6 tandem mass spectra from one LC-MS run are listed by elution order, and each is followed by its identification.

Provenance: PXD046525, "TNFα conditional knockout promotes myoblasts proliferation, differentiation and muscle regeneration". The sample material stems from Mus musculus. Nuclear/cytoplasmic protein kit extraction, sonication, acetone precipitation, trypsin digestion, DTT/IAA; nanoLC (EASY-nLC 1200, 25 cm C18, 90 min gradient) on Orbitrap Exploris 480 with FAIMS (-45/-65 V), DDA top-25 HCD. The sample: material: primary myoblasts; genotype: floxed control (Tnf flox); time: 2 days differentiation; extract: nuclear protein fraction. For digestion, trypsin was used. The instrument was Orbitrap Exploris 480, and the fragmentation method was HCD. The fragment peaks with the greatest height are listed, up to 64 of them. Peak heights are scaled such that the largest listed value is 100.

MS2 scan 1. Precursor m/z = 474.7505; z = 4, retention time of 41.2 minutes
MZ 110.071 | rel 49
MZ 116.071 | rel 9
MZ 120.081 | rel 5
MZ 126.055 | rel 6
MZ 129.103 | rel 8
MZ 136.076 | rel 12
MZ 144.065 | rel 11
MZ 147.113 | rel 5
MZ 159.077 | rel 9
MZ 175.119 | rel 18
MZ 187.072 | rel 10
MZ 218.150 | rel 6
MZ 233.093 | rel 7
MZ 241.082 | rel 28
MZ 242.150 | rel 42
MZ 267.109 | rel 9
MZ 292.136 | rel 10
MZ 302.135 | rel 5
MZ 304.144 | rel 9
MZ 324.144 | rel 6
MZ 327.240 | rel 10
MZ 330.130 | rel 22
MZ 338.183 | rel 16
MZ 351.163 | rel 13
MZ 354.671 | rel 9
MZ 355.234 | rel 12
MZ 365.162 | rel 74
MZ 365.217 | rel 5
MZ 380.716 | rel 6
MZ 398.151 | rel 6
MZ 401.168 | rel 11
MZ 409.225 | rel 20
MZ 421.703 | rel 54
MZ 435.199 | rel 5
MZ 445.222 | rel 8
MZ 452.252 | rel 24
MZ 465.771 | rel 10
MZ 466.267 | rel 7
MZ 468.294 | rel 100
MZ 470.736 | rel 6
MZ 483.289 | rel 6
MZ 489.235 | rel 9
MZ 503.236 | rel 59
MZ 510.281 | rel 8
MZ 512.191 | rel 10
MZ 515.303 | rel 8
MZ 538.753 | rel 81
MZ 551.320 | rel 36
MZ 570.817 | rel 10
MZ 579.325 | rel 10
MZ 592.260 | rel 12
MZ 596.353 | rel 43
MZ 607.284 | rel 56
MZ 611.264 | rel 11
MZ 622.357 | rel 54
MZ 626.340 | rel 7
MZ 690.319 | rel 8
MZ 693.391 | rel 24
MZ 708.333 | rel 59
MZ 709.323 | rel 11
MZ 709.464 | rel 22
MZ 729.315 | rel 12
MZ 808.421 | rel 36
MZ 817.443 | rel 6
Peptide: VHC[Carbamidomethyl]DVQQVLGHLTHPR
Chance of being right: 90%
PTMs: carbamidomethylation on C3
Precursor neutral mass: 1894.973 Da
Peak assignments:
MZ 110.071 | rel 49 | id imm H
MZ 116.071 | rel 9 | id unassigned
MZ 120.081 | rel 5 | id unassigned
MZ 126.055 | rel 6 | id unassigned
MZ 129.103 | rel 8 | id unassigned
MZ 136.076 | rel 12 | id unassigned
MZ 144.065 | rel 11 | id unassigned
MZ 147.113 | rel 5 | id unassigned
MZ 159.077 | rel 9 | id unassigned
MZ 175.119 | rel 18 | id y(1)
MZ 187.072 | rel 10 | id unassigned
MZ 218.150 | rel 6 | id unassigned
MZ 233.093 | rel 7 | id unassigned
MZ 241.082 | rel 28 | id unassigned
MZ 242.150 | rel 42 | id unassigned
MZ 267.109 | rel 9 | id unassigned
MZ 292.136 | rel 10 | id unassigned
MZ 302.135 | rel 5 | id unassigned
MZ 304.144 | rel 9 | id unassigned
MZ 324.144 | rel 6 | id unassigned
MZ 327.240 | rel 10 | id unassigned
MZ 330.130 | rel 22 | id unassigned
MZ 338.183 | rel 16 | id unassigned
MZ 351.163 | rel 13 | id unassigned
MZ 354.671 | rel 9 | id unassigned
MZ 355.234 | rel 12 | id unassigned
MZ 365.162 | rel 74 | id unassigned
MZ 365.217 | rel 5 | id unassigned
MZ 380.716 | rel 6 | id y(6)^2
MZ 398.151 | rel 6 | id unassigned
MZ 401.168 | rel 11 | id unassigned
MZ 409.225 | rel 20 | id y(3)
MZ 421.703 | rel 54 | id unassigned
MZ 435.199 | rel 5 | id unassigned
MZ 445.222 | rel 8 | id unassigned
MZ 452.252 | rel 24 | id unassigned
MZ 465.771 | rel 10 | id y(8)^2
MZ 466.267 | rel 7 | id unassigned
MZ 468.294 | rel 100 | id unassigned
MZ 470.736 | rel 6 | id unassigned
MZ 483.289 | rel 6 | id unassigned
MZ 489.235 | rel 9 | id unassigned
MZ 503.236 | rel 59 | id unassigned
MZ 510.281 | rel 8 | id y(4)
MZ 512.191 | rel 10 | id b(4)
MZ 515.303 | rel 8 | id y(9)^2
MZ 538.753 | rel 81 | id unassigned
MZ 551.320 | rel 36 | id unassigned
MZ 570.817 | rel 10 | id y(10)-NH3^2
MZ 579.325 | rel 10 | id y(10)^2
MZ 592.260 | rel 12 | id unassigned
MZ 596.353 | rel 43 | id unassigned
MZ 607.284 | rel 56 | id unassigned
MZ 611.264 | rel 11 | id b(5)
MZ 622.357 | rel 54 | id unassigned
MZ 626.340 | rel 7 | id unassigned
MZ 690.319 | rel 8 | id unassigned
MZ 693.391 | rel 24 | id unassigned
MZ 708.333 | rel 59 | id unassigned
MZ 709.323 | rel 11 | id unassigned
MZ 709.464 | rel 22 | id unassigned
MZ 729.315 | rel 12 | id unassigned
MZ 808.421 | rel 36 | id unassigned
MZ 817.443 | rel 6 | id y(7)

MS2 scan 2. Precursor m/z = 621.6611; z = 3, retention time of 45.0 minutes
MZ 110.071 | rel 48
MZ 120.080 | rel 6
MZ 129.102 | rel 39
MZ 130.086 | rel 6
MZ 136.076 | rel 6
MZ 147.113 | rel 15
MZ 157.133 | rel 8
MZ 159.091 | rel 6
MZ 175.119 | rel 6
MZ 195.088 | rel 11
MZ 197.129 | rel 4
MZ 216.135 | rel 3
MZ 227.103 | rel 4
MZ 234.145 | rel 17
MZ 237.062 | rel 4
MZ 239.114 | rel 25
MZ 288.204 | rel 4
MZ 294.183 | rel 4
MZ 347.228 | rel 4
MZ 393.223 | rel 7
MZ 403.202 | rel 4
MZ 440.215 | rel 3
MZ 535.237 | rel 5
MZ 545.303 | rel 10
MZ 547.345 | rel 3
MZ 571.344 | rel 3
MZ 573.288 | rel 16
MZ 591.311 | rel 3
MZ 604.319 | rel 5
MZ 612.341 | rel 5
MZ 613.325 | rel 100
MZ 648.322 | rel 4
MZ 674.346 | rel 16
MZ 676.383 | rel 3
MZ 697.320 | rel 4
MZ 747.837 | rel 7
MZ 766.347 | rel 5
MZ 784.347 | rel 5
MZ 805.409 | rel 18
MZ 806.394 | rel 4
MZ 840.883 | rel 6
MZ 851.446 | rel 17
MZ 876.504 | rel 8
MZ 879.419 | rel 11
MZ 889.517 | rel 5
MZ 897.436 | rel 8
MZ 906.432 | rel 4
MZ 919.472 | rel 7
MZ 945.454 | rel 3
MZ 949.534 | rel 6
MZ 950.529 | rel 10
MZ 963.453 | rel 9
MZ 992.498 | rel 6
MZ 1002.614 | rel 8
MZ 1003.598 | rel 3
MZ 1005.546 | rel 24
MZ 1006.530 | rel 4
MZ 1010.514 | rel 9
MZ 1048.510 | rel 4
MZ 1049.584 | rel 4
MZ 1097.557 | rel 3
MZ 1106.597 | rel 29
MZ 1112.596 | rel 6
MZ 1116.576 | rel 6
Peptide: LKETVLSEGTMEQELR
Chance of being right: 90%
PTMs: none
Precursor neutral mass: 1861.961 Da
Peak assignments:
MZ 110.071 | rel 48 | id unassigned
MZ 120.080 | rel 6 | id unassigned
MZ 129.102 | rel 39 | id unassigned
MZ 130.086 | rel 6 | id unassigned
MZ 136.076 | rel 6 | id unassigned
MZ 147.113 | rel 15 | id unassigned
MZ 157.133 | rel 8 | id unassigned
MZ 159.091 | rel 6 | id unassigned
MZ 175.119 | rel 6 | id y(1)
MZ 195.088 | rel 11 | id unassigned
MZ 197.129 | rel 4 | id unassigned
MZ 216.135 | rel 3 | id unassigned
MZ 227.103 | rel 4 | id unassigned
MZ 234.145 | rel 17 | id unassigned
MZ 237.062 | rel 4 | id unassigned
MZ 239.114 | rel 25 | id unassigned
MZ 288.204 | rel 4 | id y(2)
MZ 294.183 | rel 4 | id unassigned
MZ 347.228 | rel 4 | id unassigned
MZ 393.223 | rel 7 | id unassigned
MZ 403.202 | rel 4 | id y(6)^2
MZ 440.215 | rel 3 | id unassigned
MZ 535.237 | rel 5 | id unassigned
MZ 545.303 | rel 10 | id y(4)
MZ 547.345 | rel 3 | id unassigned
MZ 571.344 | rel 3 | id b(5)
MZ 573.288 | rel 16 | id unassigned
MZ 591.311 | rel 3 | id unassigned
MZ 604.319 | rel 5 | id unassigned
MZ 612.341 | rel 5 | id unassigned
MZ 613.325 | rel 100 | id unassigned
MZ 648.322 | rel 4 | id unassigned
MZ 674.346 | rel 16 | id y(5)
MZ 676.383 | rel 3 | id unassigned
MZ 697.320 | rel 4 | id unassigned
MZ 747.837 | rel 7 | id unassigned
MZ 766.347 | rel 5 | id unassigned
MZ 784.347 | rel 5 | id unassigned
MZ 805.409 | rel 18 | id unassigned
MZ 806.394 | rel 4 | id unassigned
MZ 840.883 | rel 6 | id unassigned
MZ 851.446 | rel 17 | id unassigned
MZ 876.504 | rel 8 | id unassigned
MZ 879.419 | rel 11 | id unassigned
MZ 889.517 | rel 5 | id unassigned
MZ 897.436 | rel 8 | id unassigned
MZ 906.432 | rel 4 | id y(7)
MZ 919.472 | rel 7 | id unassigned
MZ 945.454 | rel 3 | id y(8)-H2O
MZ 949.534 | rel 6 | id unassigned
MZ 950.529 | rel 10 | id unassigned
MZ 963.453 | rel 9 | id y(8)
MZ 992.498 | rel 6 | id unassigned
MZ 1002.614 | rel 8 | id unassigned
MZ 1003.598 | rel 3 | id unassigned
MZ 1005.546 | rel 24 | id unassigned
MZ 1006.530 | rel 4 | id unassigned
MZ 1010.514 | rel 9 | id unassigned
MZ 1048.510 | rel 4 | id unassigned
MZ 1049.584 | rel 4 | id unassigned
MZ 1097.557 | rel 3 | id unassigned
MZ 1106.597 | rel 29 | id unassigned
MZ 1112.596 | rel 6 | id unassigned
MZ 1116.576 | rel 6 | id unassigned
Likely co-fragmented peptide: HTESLESLLSK, 2+, precursor 622.33. Ions: y(1) at 147.113; y(2) at 234.145; b(2) at 239.114; y(3) at 347.228; y(5) at 547.345; y(6) at 676.383; b(7) at 784.347; y(8) at 876.504; b(8) at 897.436; y(9) at 1005.546; b(9) at 1010.514; y(10) at 1106.597

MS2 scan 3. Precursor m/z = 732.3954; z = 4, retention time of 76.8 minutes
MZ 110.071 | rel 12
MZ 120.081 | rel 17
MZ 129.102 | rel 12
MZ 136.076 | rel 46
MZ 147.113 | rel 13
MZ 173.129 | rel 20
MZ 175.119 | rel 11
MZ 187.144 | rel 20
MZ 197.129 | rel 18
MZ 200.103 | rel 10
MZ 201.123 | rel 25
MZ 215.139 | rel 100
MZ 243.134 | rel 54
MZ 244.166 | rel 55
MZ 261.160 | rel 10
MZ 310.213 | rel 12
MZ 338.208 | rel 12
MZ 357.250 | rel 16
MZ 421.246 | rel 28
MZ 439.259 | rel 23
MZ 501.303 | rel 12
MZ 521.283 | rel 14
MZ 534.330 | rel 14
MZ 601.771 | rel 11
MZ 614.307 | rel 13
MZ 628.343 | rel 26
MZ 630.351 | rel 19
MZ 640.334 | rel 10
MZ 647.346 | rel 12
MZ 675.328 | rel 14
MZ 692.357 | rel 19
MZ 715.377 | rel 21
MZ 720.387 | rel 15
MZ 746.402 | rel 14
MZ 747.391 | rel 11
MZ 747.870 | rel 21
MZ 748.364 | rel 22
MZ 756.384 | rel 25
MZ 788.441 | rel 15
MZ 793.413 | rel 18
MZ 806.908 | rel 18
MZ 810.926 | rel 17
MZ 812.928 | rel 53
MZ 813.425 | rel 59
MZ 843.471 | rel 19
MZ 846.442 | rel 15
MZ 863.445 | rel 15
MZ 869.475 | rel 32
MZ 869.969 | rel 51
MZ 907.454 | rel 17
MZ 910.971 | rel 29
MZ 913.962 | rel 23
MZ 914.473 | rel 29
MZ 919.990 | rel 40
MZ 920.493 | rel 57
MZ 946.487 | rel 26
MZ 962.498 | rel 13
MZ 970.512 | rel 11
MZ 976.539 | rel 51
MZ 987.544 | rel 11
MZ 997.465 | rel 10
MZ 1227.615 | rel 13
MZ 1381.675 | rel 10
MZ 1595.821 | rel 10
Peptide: NIHGVPGIAQLTLSSLAEHHEVLAEYK
Chance of being right: 90%
PTMs: none
Precursor neutral mass: 2925.552 Da
Peak assignments:
MZ 110.071 | rel 12 | id imm H
MZ 120.081 | rel 17 | id unassigned
MZ 129.102 | rel 12 | id y(1)-H2O
MZ 136.076 | rel 46 | id imm Y
MZ 147.113 | rel 13 | id y(1)
MZ 173.129 | rel 20 | id unassigned
MZ 175.119 | rel 11 | id unassigned
MZ 187.144 | rel 20 | id unassigned
MZ 197.129 | rel 18 | id unassigned
MZ 200.103 | rel 10 | id unassigned
MZ 201.123 | rel 25 | id unassigned
MZ 215.139 | rel 100 | id unassigned
MZ 243.134 | rel 54 | id unassigned
MZ 244.166 | rel 55 | id unassigned
MZ 261.160 | rel 10 | id unassigned
MZ 310.213 | rel 12 | id unassigned
MZ 338.208 | rel 12 | id unassigned
MZ 357.250 | rel 16 | id unassigned
MZ 421.246 | rel 28 | id b(9)-H2O^2
MZ 439.259 | rel 23 | id unassigned
MZ 501.303 | rel 12 | id unassigned
MZ 521.283 | rel 14 | id b(5)
MZ 534.330 | rel 14 | id unassigned
MZ 601.771 | rel 11 | id unassigned
MZ 614.307 | rel 13 | id unassigned
MZ 628.343 | rel 26 | id unassigned
MZ 630.351 | rel 19 | id unassigned
MZ 640.334 | rel 10 | id unassigned
MZ 647.346 | rel 12 | id y(17)^3
MZ 675.328 | rel 14 | id unassigned
MZ 692.357 | rel 19 | id unassigned
MZ 715.377 | rel 21 | id unassigned
MZ 720.387 | rel 15 | id unassigned
MZ 746.402 | rel 14 | id unassigned
MZ 747.391 | rel 11 | id unassigned
MZ 747.870 | rel 21 | id unassigned
MZ 748.364 | rel 22 | id unassigned
MZ 756.384 | rel 25 | id unassigned
MZ 788.441 | rel 15 | id b(8)
MZ 793.413 | rel 18 | id unassigned
MZ 806.908 | rel 18 | id y(14)^2
MZ 810.926 | rel 17 | id unassigned
MZ 812.928 | rel 53 | id unassigned
MZ 813.425 | rel 59 | id unassigned
MZ 843.471 | rel 19 | id unassigned
MZ 846.442 | rel 15 | id unassigned
MZ 863.445 | rel 15 | id y(15)^2
MZ 869.475 | rel 32 | id unassigned
MZ 869.969 | rel 51 | id unassigned
MZ 907.454 | rel 17 | id unassigned
MZ 910.971 | rel 29 | id unassigned
MZ 913.962 | rel 23 | id y(16)^2
MZ 914.473 | rel 29 | id unassigned
MZ 919.990 | rel 40 | id unassigned
MZ 920.493 | rel 57 | id unassigned
MZ 946.487 | rel 26 | id unassigned
MZ 962.498 | rel 13 | id unassigned
MZ 970.512 | rel 11 | id y(17)^2
MZ 976.539 | rel 51 | id unassigned
MZ 987.544 | rel 11 | id b(10)
MZ 997.465 | rel 10 | id unassigned
MZ 1227.615 | rel 13 | id unassigned
MZ 1381.675 | rel 10 | id unassigned
MZ 1595.821 | rel 10 | id unassigned

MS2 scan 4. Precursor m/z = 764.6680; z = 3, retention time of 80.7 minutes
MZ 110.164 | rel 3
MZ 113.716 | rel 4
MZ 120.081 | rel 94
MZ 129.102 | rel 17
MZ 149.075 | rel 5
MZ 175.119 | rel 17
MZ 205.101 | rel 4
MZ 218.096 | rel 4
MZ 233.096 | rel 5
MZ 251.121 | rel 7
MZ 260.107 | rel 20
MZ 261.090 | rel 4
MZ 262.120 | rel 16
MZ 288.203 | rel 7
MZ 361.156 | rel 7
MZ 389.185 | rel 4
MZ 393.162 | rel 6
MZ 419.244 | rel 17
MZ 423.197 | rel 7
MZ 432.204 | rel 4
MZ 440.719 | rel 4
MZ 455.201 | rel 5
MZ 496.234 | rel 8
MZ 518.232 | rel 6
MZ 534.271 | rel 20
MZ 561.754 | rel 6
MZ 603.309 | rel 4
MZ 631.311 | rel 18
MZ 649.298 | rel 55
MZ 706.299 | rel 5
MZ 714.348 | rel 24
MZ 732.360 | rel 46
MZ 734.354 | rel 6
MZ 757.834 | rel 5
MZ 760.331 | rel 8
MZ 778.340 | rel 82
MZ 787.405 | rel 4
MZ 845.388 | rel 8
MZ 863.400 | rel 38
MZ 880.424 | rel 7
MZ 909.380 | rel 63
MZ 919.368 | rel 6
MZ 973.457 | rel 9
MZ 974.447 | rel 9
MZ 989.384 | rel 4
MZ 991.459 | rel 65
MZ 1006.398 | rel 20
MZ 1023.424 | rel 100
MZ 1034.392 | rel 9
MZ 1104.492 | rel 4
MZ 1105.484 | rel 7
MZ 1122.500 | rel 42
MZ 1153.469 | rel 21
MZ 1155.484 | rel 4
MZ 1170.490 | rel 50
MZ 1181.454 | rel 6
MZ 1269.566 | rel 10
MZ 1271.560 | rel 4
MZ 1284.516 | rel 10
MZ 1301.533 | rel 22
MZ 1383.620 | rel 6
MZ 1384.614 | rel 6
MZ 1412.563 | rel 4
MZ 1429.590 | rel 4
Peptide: KMEELTMQMFNMEDDMLR
Chance of being right: 99%
PTMs: none
Precursor neutral mass: 2290.982 Da
Peak assignments:
MZ 110.164 | rel 3 | id unassigned
MZ 113.716 | rel 4 | id unassigned
MZ 120.081 | rel 94 | id imm F
MZ 129.102 | rel 17 | id unassigned
MZ 149.075 | rel 5 | id unassigned
MZ 175.119 | rel 17 | id y(1)
MZ 205.101 | rel 4 | id int. TM-CO
MZ 218.096 | rel 4 | id unassigned
MZ 233.096 | rel 5 | id int. TM
MZ 251.121 | rel 7 | id unassigned
MZ 260.107 | rel 20 | id int. MQ
MZ 261.090 | rel 4 | id int. ME
MZ 262.120 | rel 16 | id int. FN
MZ 288.203 | rel 7 | id y(2)
MZ 361.156 | rel 7 | id int. TMQ
MZ 389.185 | rel 4 | id b(3)
MZ 393.162 | rel 6 | id int. MFN
MZ 419.244 | rel 17 | id y(3)
MZ 423.197 | rel 7 | id b(7)-H2O^2
MZ 432.204 | rel 4 | id b(7)^2
MZ 440.719 | rel 4 | id unassigned
MZ 455.201 | rel 5 | id unassigned
MZ 496.234 | rel 8 | id b(8)^2
MZ 518.232 | rel 6 | id b(4)
MZ 534.271 | rel 20 | id y(4)
MZ 561.754 | rel 6 | id b(9)^2
MZ 603.309 | rel 4 | id unassigned
MZ 631.311 | rel 18 | id b(5)
MZ 649.298 | rel 55 | id y(5)
MZ 706.299 | rel 5 | id y(11)-H2O^2
MZ 714.348 | rel 24 | id b(6)-H2O
MZ 732.360 | rel 46 | id b(6)
MZ 734.354 | rel 6 | id unassigned
MZ 757.834 | rel 5 | id b(12)^2
MZ 760.331 | rel 8 | id y(6)-H2O
MZ 778.340 | rel 82 | id y(6)
MZ 787.405 | rel 4 | id unassigned
MZ 845.388 | rel 8 | id b(7)-H2O
MZ 863.400 | rel 38 | id b(7)
MZ 880.424 | rel 7 | id unassigned
MZ 909.380 | rel 63 | id y(7)
MZ 919.368 | rel 6 | id unassigned
MZ 973.457 | rel 9 | id b(8)-H2O
MZ 974.447 | rel 9 | id unassigned
MZ 989.384 | rel 4 | id unassigned
MZ 991.459 | rel 65 | id b(8)
MZ 1006.398 | rel 20 | id y(8)-NH3
MZ 1023.424 | rel 100 | id y(8)
MZ 1034.392 | rel 9 | id unassigned
MZ 1104.492 | rel 4 | id b(9)-H2O
MZ 1105.484 | rel 7 | id unassigned
MZ 1122.500 | rel 42 | id b(9)
MZ 1153.469 | rel 21 | id y(9)-NH3
MZ 1155.484 | rel 4 | id unassigned
MZ 1170.490 | rel 50 | id y(9)
MZ 1181.454 | rel 6 | id unassigned
MZ 1269.566 | rel 10 | id b(10)
MZ 1271.560 | rel 4 | id unassigned
MZ 1284.516 | rel 10 | id y(10)-NH3
MZ 1301.533 | rel 22 | id y(10)
MZ 1383.620 | rel 6 | id b(11)
MZ 1384.614 | rel 6 | id b(11) iso1
MZ 1412.563 | rel 4 | id y(11)-NH3
MZ 1429.590 | rel 4 | id y(11)

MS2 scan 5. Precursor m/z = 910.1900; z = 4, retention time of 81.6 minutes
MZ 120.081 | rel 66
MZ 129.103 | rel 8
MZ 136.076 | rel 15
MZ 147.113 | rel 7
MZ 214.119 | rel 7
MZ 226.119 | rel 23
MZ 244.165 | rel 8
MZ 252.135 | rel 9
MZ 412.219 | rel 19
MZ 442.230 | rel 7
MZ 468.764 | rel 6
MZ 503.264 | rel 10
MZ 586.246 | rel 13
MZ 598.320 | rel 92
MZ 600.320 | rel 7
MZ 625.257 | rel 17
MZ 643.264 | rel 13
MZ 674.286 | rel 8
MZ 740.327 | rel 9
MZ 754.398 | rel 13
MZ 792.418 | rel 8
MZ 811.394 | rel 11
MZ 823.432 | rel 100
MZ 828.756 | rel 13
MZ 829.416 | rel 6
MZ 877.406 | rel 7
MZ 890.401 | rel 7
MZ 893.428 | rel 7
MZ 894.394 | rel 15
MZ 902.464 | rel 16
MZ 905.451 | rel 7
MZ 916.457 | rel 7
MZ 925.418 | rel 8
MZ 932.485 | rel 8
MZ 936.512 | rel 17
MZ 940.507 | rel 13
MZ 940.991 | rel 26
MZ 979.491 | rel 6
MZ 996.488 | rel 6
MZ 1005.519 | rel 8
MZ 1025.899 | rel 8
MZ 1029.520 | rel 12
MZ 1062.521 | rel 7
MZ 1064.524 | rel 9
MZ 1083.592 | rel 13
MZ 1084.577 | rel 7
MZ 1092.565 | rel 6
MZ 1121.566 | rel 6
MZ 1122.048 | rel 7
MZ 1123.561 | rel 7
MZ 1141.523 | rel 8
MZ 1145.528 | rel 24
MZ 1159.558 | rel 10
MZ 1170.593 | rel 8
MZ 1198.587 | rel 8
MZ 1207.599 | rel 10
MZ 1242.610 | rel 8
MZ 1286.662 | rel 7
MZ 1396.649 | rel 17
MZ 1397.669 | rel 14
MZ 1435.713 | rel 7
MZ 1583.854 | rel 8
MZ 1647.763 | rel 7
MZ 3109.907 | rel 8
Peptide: TGDSGPAGPPGPPGPPGPPGPPSGGYDFSFLPQPPQEK
Chance of being right: 90%
PTMs: none
Precursor neutral mass: 3636.731 Da
Peak assignments:
MZ 120.081 | rel 66 | id imm F
MZ 129.103 | rel 8 | id y(1)-H2O
MZ 136.076 | rel 15 | id imm Y
MZ 147.113 | rel 7 | id y(1)
MZ 214.119 | rel 7 | id unassigned
MZ 226.119 | rel 23 | id int. PQ
MZ 244.165 | rel 8 | id unassigned
MZ 252.135 | rel 9 | id int. GPP
MZ 412.219 | rel 19 | id y(7)^2
MZ 442.230 | rel 7 | id unassigned
MZ 468.764 | rel 6 | id y(8)^2
MZ 503.264 | rel 10 | id int. PPGPPG
MZ 586.246 | rel 13 | id b(7)
MZ 598.320 | rel 92 | id y(5)
MZ 600.320 | rel 7 | id unassigned
MZ 625.257 | rel 17 | id b(8)-H2O
MZ 643.264 | rel 13 | id b(8)
MZ 674.286 | rel 8 | id unassigned
MZ 740.327 | rel 9 | id b(9)
MZ 754.398 | rel 13 | id unassigned
MZ 792.418 | rel 8 | id unassigned
MZ 811.394 | rel 11 | id unassigned
MZ 823.432 | rel 100 | id y(7)
MZ 828.756 | rel 13 | id unassigned
MZ 829.416 | rel 6 | id unassigned
MZ 877.406 | rel 7 | id unassigned
MZ 890.401 | rel 7 | id y(16)-NH3^2
MZ 893.428 | rel 7 | id unassigned
MZ 894.394 | rel 15 | id b(11)
MZ 902.464 | rel 16 | id unassigned
MZ 905.451 | rel 7 | id unassigned
MZ 916.457 | rel 7 | id unassigned
MZ 925.418 | rel 8 | id unassigned
MZ 932.485 | rel 8 | id unassigned
MZ 936.512 | rel 17 | id y(8)
MZ 940.507 | rel 13 | id unassigned
MZ 940.991 | rel 26 | id unassigned
MZ 979.491 | rel 6 | id unassigned
MZ 996.488 | rel 6 | id unassigned
MZ 1005.519 | rel 8 | id unassigned
MZ 1025.899 | rel 8 | id unassigned
MZ 1029.520 | rel 12 | id unassigned
MZ 1062.521 | rel 7 | id unassigned
MZ 1064.524 | rel 9 | id y(20)-NH3^2
MZ 1083.592 | rel 13 | id y(9)
MZ 1084.577 | rel 7 | id unassigned
MZ 1092.565 | rel 6 | id unassigned
MZ 1121.566 | rel 6 | id y(21)^2
MZ 1122.048 | rel 7 | id unassigned
MZ 1123.561 | rel 7 | id unassigned
MZ 1141.523 | rel 8 | id y(22)-NH3^2
MZ 1145.528 | rel 24 | id b(14)
MZ 1159.558 | rel 10 | id unassigned
MZ 1170.593 | rel 8 | id y(10)
MZ 1198.587 | rel 8 | id y(23)^2
MZ 1207.599 | rel 10 | id unassigned
MZ 1242.610 | rel 8 | id unassigned
MZ 1286.662 | rel 7 | id unassigned
MZ 1396.649 | rel 17 | id b(17)
MZ 1397.669 | rel 14 | id unassigned
MZ 1435.713 | rel 7 | id unassigned
MZ 1583.854 | rel 8 | id unassigned
MZ 1647.763 | rel 7 | id b(20)
MZ 3109.907 | rel 8 | id unassigned

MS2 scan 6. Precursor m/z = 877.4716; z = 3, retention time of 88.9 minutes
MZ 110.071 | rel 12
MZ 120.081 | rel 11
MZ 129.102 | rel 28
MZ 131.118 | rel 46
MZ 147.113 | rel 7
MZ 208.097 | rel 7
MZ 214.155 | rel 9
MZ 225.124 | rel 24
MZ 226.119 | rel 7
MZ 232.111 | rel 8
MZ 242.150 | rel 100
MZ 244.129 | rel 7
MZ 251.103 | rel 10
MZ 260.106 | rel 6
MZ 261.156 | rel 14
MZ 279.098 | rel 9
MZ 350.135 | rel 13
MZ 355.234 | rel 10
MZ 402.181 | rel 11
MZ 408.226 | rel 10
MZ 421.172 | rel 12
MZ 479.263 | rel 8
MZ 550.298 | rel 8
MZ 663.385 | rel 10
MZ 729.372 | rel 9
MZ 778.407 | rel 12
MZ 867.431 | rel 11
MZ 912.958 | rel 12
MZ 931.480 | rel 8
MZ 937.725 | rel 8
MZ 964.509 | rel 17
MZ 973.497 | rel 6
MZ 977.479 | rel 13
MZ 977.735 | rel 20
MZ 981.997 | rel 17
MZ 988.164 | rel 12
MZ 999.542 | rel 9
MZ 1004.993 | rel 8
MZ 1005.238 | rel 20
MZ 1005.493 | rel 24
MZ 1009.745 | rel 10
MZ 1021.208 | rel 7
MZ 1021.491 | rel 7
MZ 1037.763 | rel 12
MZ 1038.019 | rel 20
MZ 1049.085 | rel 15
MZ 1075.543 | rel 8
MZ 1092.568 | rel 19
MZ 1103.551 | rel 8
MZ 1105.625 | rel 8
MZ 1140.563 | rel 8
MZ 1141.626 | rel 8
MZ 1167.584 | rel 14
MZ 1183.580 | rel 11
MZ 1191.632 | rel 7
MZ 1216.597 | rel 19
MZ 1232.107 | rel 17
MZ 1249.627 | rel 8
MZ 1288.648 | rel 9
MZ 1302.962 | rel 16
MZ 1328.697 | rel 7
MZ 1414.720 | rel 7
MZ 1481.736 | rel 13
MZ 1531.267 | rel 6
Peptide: DYAAIVEQNLQHFKPVFQLLEK
Chance of being right: 90%
PTMs: none
Precursor neutral mass: 2629.393 Da
Peak assignments:
MZ 110.071 | rel 12 | id imm H
MZ 120.081 | rel 11 | id imm F
MZ 129.102 | rel 28 | id y(1)-H2O
MZ 131.118 | rel 46 | id unassigned
MZ 147.113 | rel 7 | id y(1)
MZ 208.097 | rel 7 | id unassigned
MZ 214.155 | rel 9 | id unassigned
MZ 225.124 | rel 24 | id unassigned
MZ 226.119 | rel 7 | id unassigned
MZ 232.111 | rel 8 | id unassigned
MZ 242.150 | rel 100 | id unassigned
MZ 244.129 | rel 7 | id unassigned
MZ 251.103 | rel 10 | id a(2)
MZ 260.106 | rel 6 | id unassigned
MZ 261.156 | rel 14 | id unassigned
MZ 279.098 | rel 9 | id b(2)
MZ 350.135 | rel 13 | id b(3)
MZ 355.234 | rel 10 | id unassigned
MZ 402.181 | rel 11 | id unassigned
MZ 408.226 | rel 10 | id unassigned
MZ 421.172 | rel 12 | id b(4)
MZ 479.263 | rel 8 | id unassigned
MZ 550.298 | rel 8 | id unassigned
MZ 663.385 | rel 10 | id unassigned
MZ 729.372 | rel 9 | id unassigned
MZ 778.407 | rel 12 | id unassigned
MZ 867.431 | rel 11 | id unassigned
MZ 912.958 | rel 12 | id unassigned
MZ 931.480 | rel 8 | id unassigned
MZ 937.725 | rel 8 | id unassigned
MZ 964.509 | rel 17 | id unassigned
MZ 973.497 | rel 6 | id unassigned
MZ 977.479 | rel 13 | id unassigned
MZ 977.735 | rel 20 | id unassigned
MZ 981.997 | rel 17 | id unassigned
MZ 988.164 | rel 12 | id unassigned
MZ 999.542 | rel 9 | id y(16)^2
MZ 1004.993 | rel 8 | id unassigned
MZ 1005.238 | rel 20 | id unassigned
MZ 1005.493 | rel 24 | id unassigned
MZ 1009.745 | rel 10 | id unassigned
MZ 1021.208 | rel 7 | id unassigned
MZ 1021.491 | rel 7 | id unassigned
MZ 1037.763 | rel 12 | id unassigned
MZ 1038.019 | rel 20 | id unassigned
MZ 1049.085 | rel 15 | id y(17)^2
MZ 1075.543 | rel 8 | id unassigned
MZ 1092.568 | rel 19 | id unassigned
MZ 1103.551 | rel 8 | id unassigned
MZ 1105.625 | rel 8 | id y(18)^2
MZ 1140.563 | rel 8 | id unassigned
MZ 1141.626 | rel 8 | id unassigned
MZ 1167.584 | rel 14 | id unassigned
MZ 1183.580 | rel 11 | id unassigned
MZ 1191.632 | rel 7 | id unassigned
MZ 1216.597 | rel 19 | id unassigned
MZ 1232.107 | rel 17 | id unassigned
MZ 1249.627 | rel 8 | id unassigned
MZ 1288.648 | rel 9 | id unassigned
MZ 1302.962 | rel 16 | id unassigned
MZ 1328.697 | rel 7 | id unassigned
MZ 1414.720 | rel 7 | id unassigned
MZ 1481.736 | rel 13 | id unassigned
MZ 1531.267 | rel 6 | id unassigned